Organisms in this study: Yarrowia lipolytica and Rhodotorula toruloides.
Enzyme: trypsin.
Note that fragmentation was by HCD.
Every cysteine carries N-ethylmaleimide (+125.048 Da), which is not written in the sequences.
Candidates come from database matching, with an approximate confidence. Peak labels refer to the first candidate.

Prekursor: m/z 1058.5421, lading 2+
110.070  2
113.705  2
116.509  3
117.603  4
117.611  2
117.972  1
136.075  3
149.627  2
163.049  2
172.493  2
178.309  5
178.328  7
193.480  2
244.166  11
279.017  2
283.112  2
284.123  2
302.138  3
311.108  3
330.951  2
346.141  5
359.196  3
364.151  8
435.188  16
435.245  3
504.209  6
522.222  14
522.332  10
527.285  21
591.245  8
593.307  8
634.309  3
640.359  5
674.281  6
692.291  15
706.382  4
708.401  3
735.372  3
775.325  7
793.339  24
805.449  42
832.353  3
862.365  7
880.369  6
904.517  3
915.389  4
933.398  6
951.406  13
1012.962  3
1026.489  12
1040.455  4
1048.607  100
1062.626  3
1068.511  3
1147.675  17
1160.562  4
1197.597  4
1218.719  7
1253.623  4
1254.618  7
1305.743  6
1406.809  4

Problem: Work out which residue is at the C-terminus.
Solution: Residue: lysine (K).

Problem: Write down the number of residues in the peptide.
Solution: Number of residues: 21.

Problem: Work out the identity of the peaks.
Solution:
mz,ion
1048.61,y10
793.34,b8-H2O
527.29,y5
1147.68,y11
435.19,b4
692.29,b7-H2O
522.22,b5
951.41,b10-H2O
244.17,y2
522.33,int(PPTLL)
591.25,b6-H2O
364.15,b3
1218.72,y12
1305.74,y13
880.37,b9-H2O
504.21,b5-H2O
346.14,b3-H2O
136.08,Imm-Y
359.20,y3
284.12,int(PAD)

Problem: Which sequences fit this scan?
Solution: [Acetyl]-ASYASSTTSAVPPTLLPADPK (99%)

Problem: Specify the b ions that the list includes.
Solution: b3, b4 and b5.